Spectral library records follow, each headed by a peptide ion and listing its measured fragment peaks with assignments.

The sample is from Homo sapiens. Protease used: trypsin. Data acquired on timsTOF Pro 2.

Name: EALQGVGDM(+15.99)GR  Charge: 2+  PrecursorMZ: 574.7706
#1 232.182;3
#2 268.136;5
#3 290.646;4
#4 315.188;3
#5 377.680;3
#6 396.129;3
#7 409.186;3 = y8-H2O 2+
#8 424.216;6 = b4-H2O
#9 430.227;5
#10 457.208;6
#11 460.201;5
#12 484.229;4
#13 487.228;6 = y5-CH4SO
#14 491.257;6
#15 494.193;5 = y4
#16 509.193;3
#17 518.251;3
#18 521.707;4
#19 538.260;4
#20 544.247;5
#21 549.287;3
#22 551.230;63 = y5
#23 557.256;4
#24 570.318;5
#25 586.290;8
#26 598.332;5
#27 611.305;3
#28 625.301;4
#29 641.323;4
#30 643.312;36
#31 650.297;12 = y6
#32 658.346;4
#33 660.293;3
#34 677.359;3
#35 689.292;8 = y7-H2O
#36 707.313;100 = y7
#37 714.393;3
#38 743.424;6
#39 753.360;4
#40 754.347;16
#41 763.395;4
#42 769.409;3
#43 770.285;3
#44 771.373;47 = y8-CH4SO
#45 785.328;5
#46 817.361;5 = y8-H2O
#47 818.340;15 = y8-NH3
#48 835.371;62 = y8
#49 840.432;3
#50 866.410;4
#51 884.452;19
#52 892.423;5
#53 905.401;8
#54 908.464;7
#55 910.457;4
#56 914.435;8
#57 948.463;10 = y9
#58 949.475;19
#59 965.447;8
#60 981.478;4
#61 993.536;5
#62 1065.513;5
#63 1163.540;4
#64 1287.618;7
Match confidence: 99%